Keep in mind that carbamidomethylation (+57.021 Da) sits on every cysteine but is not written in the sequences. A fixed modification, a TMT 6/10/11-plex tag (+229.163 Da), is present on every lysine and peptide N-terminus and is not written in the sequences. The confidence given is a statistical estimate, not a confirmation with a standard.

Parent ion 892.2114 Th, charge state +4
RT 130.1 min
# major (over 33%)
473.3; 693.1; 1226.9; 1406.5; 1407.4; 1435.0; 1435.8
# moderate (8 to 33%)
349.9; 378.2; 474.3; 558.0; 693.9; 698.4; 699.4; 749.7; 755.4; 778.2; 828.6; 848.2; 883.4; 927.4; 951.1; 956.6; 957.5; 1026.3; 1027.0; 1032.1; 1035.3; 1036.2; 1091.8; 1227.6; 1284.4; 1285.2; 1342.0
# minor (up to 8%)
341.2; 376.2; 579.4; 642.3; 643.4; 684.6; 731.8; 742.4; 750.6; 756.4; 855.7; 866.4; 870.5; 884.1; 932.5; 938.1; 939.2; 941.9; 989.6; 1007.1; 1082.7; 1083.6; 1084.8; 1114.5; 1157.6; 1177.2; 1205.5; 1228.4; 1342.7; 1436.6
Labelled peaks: 376.2 = y(1) +K, 473.3 = y(2) +P, 698.4 = y(4) +PQ, 349.9 = y(4)++, 755.4 = y(5) +G, 378.2 = y(5)++, 1114.5 = y(8) +DDE, 558.0 = y(8)++, 927.4 = y(14)++, 1035.3 = y(17)++ +GTG, 1091.8 = y(18)++ +I, 932.5 = y(24)+++, 643.4 = b(4), 870.5 = b(6) +QV, 1157.6 = b(9) +SEA, 693.1 = b(11)++ +NL, 749.7 = b(12)++ +I, 778.2 = b(13)++ +G, 828.6 = b(14)++ +T, 951.1 = b(17)++ +GTS, 1177.2 = b(20)++ +EHW, 1226.9 = b(21)++ +V, 1284.4 = b(22)++ +D, 1342.0 = b(23)++ +D, 1406.5 = b(24)++ +E, 1435.0 = b(25)++ +G, 866.4 = y(6)-H2O, 1082.7 = y(18)-H2O++, 848.2 = b(15)-H2O++, 474.3 = y(2) 13C, 699.4 = y(4) 13C, 756.4 = y(5) 13C
Interpretation: NLSVQVSEANLIGTGTSEHWVDDEGPQPK (very strong)
Modifications: only the fixed ones
Monoisotopic mass: 3564.8102 Da
Precursor error: +1.8 ppm
Explained intensity: 62%
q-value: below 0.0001
Taxon: Homo sapiens
Residues the ladder does not order: N1-V4, S7-A9, N10-L11, T16-S17, E18-W20, P26-Q27

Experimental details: Source species: Homo sapiens. The digest was prepared with trypsin. Note that the data were acquired on Orbitrap Fusion with CID fragmentation. Fragment tolerance: 0.5 m/z.